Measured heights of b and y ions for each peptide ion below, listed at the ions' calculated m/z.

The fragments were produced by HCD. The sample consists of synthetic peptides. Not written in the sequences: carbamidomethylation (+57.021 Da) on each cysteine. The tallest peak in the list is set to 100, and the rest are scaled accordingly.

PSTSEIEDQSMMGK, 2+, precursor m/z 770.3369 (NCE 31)
147.113	8	y1
185.092	46	b2
204.134	50	y2
286.140	23	b3
335.175	54	y3
373.172	4	b4
466.215	28	y4
502.214	35	b5
553.247	41	y5
615.298	16	b6
681.306	39	y6
796.333	54	y7
859.368	14	b8
925.375	100	y8
1038.459	88	y9
1074.459	6	b10
1167.502	35	y10
1254.534	50	y11
1355.582	43	y12
1442.614	40	y13

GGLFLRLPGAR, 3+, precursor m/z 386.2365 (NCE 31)
115.050	2	b2
175.119	7	y1
200.619	2	y4++
228.134	4	b3
303.178	3	y3
335.211	6	y6++
391.753	38	y7++
400.230	18	y4
456.277	1	b9++
465.288	100	y8++
513.314	7	y5
521.830	12	y9++
550.340	2	y10++
644.388	3	b6

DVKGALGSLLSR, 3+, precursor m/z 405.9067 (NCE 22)
175.119	4	y1
188.121	4	y3++
215.103	4	b2
244.663	11	y4++
262.151	34	y2
288.179	4	y5++
316.690	2	y6++
364.701	4	b8++
375.235	100	y3
471.256	20	b5
488.319	27	y4
501.309	8	y10++
575.351	11	y5
584.340	10	b6
632.373	18	y6
641.362	12	b7
728.394	20	b8
841.478	6	b9

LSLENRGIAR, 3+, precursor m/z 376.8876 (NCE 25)
175.119	4	y1
201.123	5	b2
343.706	10	y6++
408.228	11	y7++
416.262	2	y4
464.770	45	y8++
508.286	100	y9++

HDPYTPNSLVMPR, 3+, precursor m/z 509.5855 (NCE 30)
175.119	24	y1
253.093	56	b2
272.172	18	y2
307.632	1	b5++
350.146	2	b3
403.212	41	y3
456.696	5	b8++
502.281	100	y4
513.209	17	b4
614.257	40	b5
615.365	22	y5
702.397	33	y6
816.440	17	y7
825.353	7	b7
912.385	8	b8
913.492	7	y8

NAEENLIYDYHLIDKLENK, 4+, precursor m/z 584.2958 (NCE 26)
147.113	2	y1
186.087	12	b2
261.156	5	y2
315.130	3	b3
390.198	1	y3
424.903	1	y10+++
444.173	2	b4
463.245	1	y11+++
503.282	1	y4
517.600	12	y12+++
555.294	9	y13+++
558.215	10	b5
592.989	2	y14+++
631.377	4	y5
636.851	12	y10++
671.299	19	b6
694.364	16	y11++
740.711	1	y18+++
746.404	3	y6
775.896	100	y12++
832.438	28	y13++
859.488	4	y7
888.980	5	y14++
946.002	4	y15++
972.572	2	y8

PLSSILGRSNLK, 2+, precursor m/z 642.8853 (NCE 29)
147.113	17	y1
211.144	43	b2
260.197	8	y2
298.176	25	b3
374.240	2	y3
385.208	15	b4
450.785	2	y8++
461.272	3	y4
498.292	14	b5
513.291	16	b10++
537.817	49	y10++
569.833	9	b11++
594.359	29	y11++
611.376	8	b6
617.373	3	y5
674.394	46	y6
787.478	63	y7
824.499	5	b8
900.562	17	y8
911.531	2	b9
987.595	26	y9
1025.574	11	b10
1074.627	100	y10
1138.658	13	b11
1187.711	13	y11

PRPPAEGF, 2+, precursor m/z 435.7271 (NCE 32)
166.086	100	y1
223.108	47	y2
224.637	4	b4++
254.161	82	b2
260.156	10	b5++
324.677	7	b6++
351.214	10	b3
353.188	3	b7++
519.304	41	b5
520.240	6	y5
617.293	37	y6
648.346	59	b6
705.368	42	b7
773.394	8	y7

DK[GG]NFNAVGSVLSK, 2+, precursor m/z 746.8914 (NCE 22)
147.113	9	y1
234.145	39	y2
347.229	24	y3
358.172	37	b2
446.297	12	y4
472.215	25	b3
533.329	10	y5
590.351	100	y6
619.283	22	b4
733.326	14	b5
760.456	36	y8
804.363	19	b6
874.499	62	y9
903.432	47	b7
960.453	6	b8
1021.568	47	y10
1047.485	11	b9
1135.611	97	y11
1146.554	14	b10
1259.638	22	b11
1346.670	7	b12

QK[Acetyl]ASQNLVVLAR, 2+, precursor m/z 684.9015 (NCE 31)
175.119	13	y1
246.156	16	y2
299.171	21	b2
359.240	28	y3
370.208	11	b3
456.251	1	b8++
457.241	3	b4
458.309	37	y4
557.377	28	y5
620.872	2	y11++
670.461	20	y6
784.504	40	y7
912.562	24	y8
999.595	63	y9
1010.563	2	b9
1070.632	100	y10
1240.737	4	y11